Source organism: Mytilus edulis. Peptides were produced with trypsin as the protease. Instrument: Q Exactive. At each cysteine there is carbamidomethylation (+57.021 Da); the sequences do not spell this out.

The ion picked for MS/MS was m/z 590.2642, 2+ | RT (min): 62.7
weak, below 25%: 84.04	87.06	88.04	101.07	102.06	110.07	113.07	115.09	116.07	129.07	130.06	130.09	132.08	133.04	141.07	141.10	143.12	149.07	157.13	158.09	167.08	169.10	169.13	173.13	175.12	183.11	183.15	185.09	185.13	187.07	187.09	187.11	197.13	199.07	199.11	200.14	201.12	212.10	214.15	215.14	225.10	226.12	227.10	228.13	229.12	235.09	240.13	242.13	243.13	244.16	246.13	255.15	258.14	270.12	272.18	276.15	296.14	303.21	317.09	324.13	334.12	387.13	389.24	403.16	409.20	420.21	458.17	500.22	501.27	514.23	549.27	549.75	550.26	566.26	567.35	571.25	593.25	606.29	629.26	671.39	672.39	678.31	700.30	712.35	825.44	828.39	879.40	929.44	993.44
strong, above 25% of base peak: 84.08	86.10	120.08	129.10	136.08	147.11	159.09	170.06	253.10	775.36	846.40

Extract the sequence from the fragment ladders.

A precursor at m/z 590.2642 with charge 2+ means a neutral mass of 1178.514 Da.

Reading from the C-terminal end, the y series starts at water plus a proton (19.018):
y1 147.11: +128.09 = K
y2 276.15: +129.04 = E
y3 389.24: +113.09 = L/I
y4 549.27: +160.03 = C(+57.02)
y5 678.31: +129.04 = E
y6 775.36: +97.05 = P
y7 846.40: +71.04 = A
y8 993.44: +147.04 = M(+15.99)
Gap from the last y ion to MH+: 186.08 = W

Spectrum assigned to WM[Oxidation]APECLEK (calc. 1178.510 Da). These steps cannot tell L from I.

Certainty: confident, 99%
Fragment ions:
147.11: y1
276.15: y2
389.24: y3
549.27: y4
678.31: y5
775.36: y6
846.40: y7
993.44: y8
334.12: b2
129.10: y1-H2O
130.09: y1-NH3
258.14: y2-H2O
828.39: y7-H2O
929.44: y8-CH4SO
270.12: b2-CH4SO
387.13: internal PEC
403.16: internal ECL
458.17: internal APEC
500.22: internal PECL
629.26: internal PECLE
84.04: E-H2O immonium
84.08: K-NH3 immonium
86.10: L/I immonium
102.06: E immonium
133.04: C(cam) immonium
159.09: W immonium